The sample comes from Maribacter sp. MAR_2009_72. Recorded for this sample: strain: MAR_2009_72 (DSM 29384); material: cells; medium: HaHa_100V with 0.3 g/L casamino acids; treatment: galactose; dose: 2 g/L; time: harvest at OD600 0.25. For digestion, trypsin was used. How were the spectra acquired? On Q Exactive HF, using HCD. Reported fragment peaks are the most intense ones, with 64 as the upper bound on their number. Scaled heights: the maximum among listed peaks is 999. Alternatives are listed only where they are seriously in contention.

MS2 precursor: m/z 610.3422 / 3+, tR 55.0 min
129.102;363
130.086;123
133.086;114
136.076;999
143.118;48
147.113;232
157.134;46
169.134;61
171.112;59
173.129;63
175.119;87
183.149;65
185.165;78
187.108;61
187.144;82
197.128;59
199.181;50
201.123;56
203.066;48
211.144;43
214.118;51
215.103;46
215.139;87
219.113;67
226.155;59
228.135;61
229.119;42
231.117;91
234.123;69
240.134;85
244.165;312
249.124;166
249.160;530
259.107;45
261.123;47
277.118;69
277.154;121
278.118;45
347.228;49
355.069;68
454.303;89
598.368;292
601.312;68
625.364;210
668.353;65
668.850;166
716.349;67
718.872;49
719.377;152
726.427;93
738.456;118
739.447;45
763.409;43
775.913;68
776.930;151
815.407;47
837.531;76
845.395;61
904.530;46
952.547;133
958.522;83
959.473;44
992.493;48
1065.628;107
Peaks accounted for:
y1: 147.113
y2: 244.165
y4: 454.303
y6: 625.364
y7: 738.456
y9: 952.547
y10: 1065.628
y14²⁺: 776.930
b2: 277.154
b8: 992.493
y1-H2O: 129.102
y1-NH3: 130.086
y2-H2O: 226.155
a2: 249.160
internal-LG-CO: 143.118
internal-LG: 171.112
internal-PL-CO: 183.149
internal-DV-CO: 187.108
internal-LT-CO: 187.144
internal-LT-H2O: 197.128
internal-LD-CO: 201.123
internal-PL: 211.144
internal-DV: 215.103
internal-LT: 215.139
internal-LD: 229.119
imm(Y): 136.076
Suggested sequence: YLTEEKLDVLGNPLPK
Probability: 99%
PTMs: none
Calculated monoisotopic mass: 1827.9982 Da
Backbone bonds with an ion: 9 of 15
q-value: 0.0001
Observed mass: 1828.005 Da
Order taken from the database: Y1-L2, T3-K6, G11-N12, P13-L14